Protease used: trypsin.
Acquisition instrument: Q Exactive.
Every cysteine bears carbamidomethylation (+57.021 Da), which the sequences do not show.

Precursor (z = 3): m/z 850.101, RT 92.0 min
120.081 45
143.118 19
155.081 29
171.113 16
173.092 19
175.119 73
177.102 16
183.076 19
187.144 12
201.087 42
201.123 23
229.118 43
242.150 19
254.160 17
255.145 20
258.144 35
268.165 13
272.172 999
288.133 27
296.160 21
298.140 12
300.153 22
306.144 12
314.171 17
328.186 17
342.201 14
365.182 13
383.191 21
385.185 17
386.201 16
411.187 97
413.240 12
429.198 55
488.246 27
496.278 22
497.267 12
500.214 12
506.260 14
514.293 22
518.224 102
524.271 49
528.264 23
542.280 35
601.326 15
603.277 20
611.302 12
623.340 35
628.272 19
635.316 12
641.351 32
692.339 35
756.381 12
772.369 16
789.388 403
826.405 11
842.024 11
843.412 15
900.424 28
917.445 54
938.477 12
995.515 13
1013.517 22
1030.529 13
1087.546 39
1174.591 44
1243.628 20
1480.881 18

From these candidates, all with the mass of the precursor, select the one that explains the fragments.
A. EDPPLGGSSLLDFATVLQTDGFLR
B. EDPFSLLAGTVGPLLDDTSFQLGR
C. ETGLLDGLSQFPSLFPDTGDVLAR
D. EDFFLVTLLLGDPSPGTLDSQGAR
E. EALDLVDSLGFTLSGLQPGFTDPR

Candidate E. The number of matched b and y ions is 1 for A, 2 for B, 2 for C, 1 for D and 18 for E.

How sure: 99%
Identified fragments:
ion	m/z
immonium F	120.081
int LG-28	143.118
int PG	155.081
int LG	171.113
a_2	173.092
y_1	175.119
b_2-18	183.076
b_2	201.087
int SL	201.123
int LD	229.118
int LQ	242.150
y_2-18	254.160
y_2-17	255.145
int SLG	258.144
y_2	272.172
int GFT-18	288.133
b_3-18	296.160
int ALD	300.153
int GFT	306.144
b_3	314.171
int DLV	328.186
int LDL	342.201
int SGLQ	386.201
b_4-18	411.187
int ALDL	413.240
b_4	429.198
y_4	488.246
a_5	514.293
int PGFTD	518.224
b_5-18	524.271
b_5	542.280
b_6-18	623.340
y_5	635.316
b_6	641.351
y_6	692.339
b_7	756.381
y_7-17	772.369
y_7	789.388
b_8	843.412
y_8-17	900.424
y_8	917.445
b_9-18	938.477
b_10-18	995.515
b_10	1013.517
y_9	1030.529
y_10	1087.546
y_11	1174.591
b_12-18	1243.628